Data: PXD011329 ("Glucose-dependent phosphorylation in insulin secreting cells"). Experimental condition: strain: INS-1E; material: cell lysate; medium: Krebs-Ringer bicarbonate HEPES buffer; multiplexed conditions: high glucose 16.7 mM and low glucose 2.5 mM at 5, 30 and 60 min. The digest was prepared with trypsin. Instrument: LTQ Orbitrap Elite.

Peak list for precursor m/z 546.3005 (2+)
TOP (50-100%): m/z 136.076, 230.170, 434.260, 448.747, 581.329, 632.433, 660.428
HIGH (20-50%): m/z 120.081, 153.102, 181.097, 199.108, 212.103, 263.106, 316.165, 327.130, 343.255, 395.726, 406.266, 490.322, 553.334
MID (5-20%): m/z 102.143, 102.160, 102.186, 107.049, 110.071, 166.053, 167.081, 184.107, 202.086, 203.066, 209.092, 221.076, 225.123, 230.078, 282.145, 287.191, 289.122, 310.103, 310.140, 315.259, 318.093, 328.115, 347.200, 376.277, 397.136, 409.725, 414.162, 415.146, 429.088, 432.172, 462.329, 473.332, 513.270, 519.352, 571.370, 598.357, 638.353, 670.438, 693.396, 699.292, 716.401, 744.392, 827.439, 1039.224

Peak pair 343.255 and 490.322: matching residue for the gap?
The gap is 147.067, which matches phenylalanine (F), residue mass 147.068.

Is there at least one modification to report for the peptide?
Yes, the peptide has a TMT 6/10/11-plex tag on the N-terminus.

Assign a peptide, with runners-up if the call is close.
[TMT6plex]-LFGLPNDS (95%)

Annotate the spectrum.
- y2, 221.076
- y4, 432.172
- b1, 343.255
- b2, 490.322
- b4, 660.428
- y2-H2O, 203.066
- y3-NH3, 318.093
- y4-H2O, 414.162
- y4-NH3, 415.146
- a1, 315.259
- a2, 462.329
- a3, 519.352
- a4, 632.433
- int PND, 327.130
- imm. F, 120.081
- tag ion, 230.170

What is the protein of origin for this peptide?
THO complex subunit 3 (Thoc3, A0ABZ3NNN9), residues 390 to 397.

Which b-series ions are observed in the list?
b1, b2 and b4.

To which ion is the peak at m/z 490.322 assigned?
You are looking at b2 at m/z 490.322, which corresponds to the first 2 residues (LF), charge 1+.